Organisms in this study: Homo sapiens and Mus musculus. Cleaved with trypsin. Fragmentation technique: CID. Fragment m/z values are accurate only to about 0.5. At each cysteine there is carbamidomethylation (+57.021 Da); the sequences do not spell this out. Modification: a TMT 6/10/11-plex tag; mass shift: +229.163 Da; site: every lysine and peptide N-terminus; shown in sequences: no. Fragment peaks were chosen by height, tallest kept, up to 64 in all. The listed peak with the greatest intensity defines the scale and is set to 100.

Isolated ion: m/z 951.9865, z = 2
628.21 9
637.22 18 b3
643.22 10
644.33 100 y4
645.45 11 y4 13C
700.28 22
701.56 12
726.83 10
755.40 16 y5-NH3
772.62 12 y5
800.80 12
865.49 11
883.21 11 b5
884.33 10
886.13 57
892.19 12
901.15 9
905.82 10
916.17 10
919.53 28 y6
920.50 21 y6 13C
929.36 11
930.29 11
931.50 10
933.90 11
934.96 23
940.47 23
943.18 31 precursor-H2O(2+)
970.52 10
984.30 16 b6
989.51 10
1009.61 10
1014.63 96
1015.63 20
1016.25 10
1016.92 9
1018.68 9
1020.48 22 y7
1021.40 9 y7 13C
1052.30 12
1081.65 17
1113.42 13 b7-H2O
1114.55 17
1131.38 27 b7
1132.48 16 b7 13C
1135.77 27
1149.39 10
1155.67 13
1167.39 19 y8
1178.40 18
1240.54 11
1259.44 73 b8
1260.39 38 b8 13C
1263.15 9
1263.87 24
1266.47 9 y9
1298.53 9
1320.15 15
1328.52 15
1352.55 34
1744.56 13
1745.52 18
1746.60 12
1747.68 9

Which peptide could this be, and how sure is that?
SCCVFTFQPNGK [high]

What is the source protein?
Tripartite motif-containing protein 3 (TRIM3, O75382, Homo sapiens), residues 596 to 607; it is shared, with other genes numbering 1.

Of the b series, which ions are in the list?
b3, b5, b6, b7 and b8.

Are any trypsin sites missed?
Missed cleavages: none.